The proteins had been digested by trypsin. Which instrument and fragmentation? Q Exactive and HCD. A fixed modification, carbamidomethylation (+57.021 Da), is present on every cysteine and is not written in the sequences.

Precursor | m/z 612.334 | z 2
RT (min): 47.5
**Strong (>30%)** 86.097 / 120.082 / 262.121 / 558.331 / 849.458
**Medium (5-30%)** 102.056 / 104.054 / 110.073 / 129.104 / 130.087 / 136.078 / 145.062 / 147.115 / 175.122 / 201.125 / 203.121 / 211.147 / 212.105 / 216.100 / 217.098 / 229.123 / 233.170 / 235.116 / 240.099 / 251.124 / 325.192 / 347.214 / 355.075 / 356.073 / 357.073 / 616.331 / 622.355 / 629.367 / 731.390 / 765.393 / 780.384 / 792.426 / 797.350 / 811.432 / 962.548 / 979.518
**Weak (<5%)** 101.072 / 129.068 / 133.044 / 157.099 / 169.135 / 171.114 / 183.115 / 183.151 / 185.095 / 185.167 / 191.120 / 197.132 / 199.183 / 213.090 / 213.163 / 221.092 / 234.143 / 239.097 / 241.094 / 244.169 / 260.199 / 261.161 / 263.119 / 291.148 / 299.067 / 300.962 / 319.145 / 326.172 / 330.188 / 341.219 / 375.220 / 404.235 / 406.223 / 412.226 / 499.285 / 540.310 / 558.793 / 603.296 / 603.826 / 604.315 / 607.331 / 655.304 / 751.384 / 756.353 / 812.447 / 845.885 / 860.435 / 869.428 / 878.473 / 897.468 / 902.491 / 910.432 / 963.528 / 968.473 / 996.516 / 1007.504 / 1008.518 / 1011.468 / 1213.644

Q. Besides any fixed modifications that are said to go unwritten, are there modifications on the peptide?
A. None.

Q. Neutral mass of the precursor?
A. Taking the proton mass 1.00728 off the m/z and then multiplying by 2 gives 1222.653 Da.

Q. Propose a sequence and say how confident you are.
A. GGFIGYAPNLSK
Chance of being right: 99%

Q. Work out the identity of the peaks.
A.
- 86.097: imm L/I
- 120.082: imm F
- 129.104: y1-H2O
- 130.087: y1-NH3
- 136.078: imm Y
- 147.115: y1
- 171.114: int. IG
- 183.115: int. LS-H2O
- 201.125: int. LS
- 212.105: int. PN
- 233.170: int. FI-CO
- 234.143: y2
- 261.161: int. FI
- 262.121: b3
- 325.192: int. PNL
- 412.226: int. PNLS
- 540.310: y5-H2O
- 558.331: y5
- 603.826: prec-NH3++
- 629.367: y6
- 792.426: y7
- 849.458: y8
- 962.548: y9

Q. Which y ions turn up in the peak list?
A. y1, y2, y5, y6, y7, y8 and y9.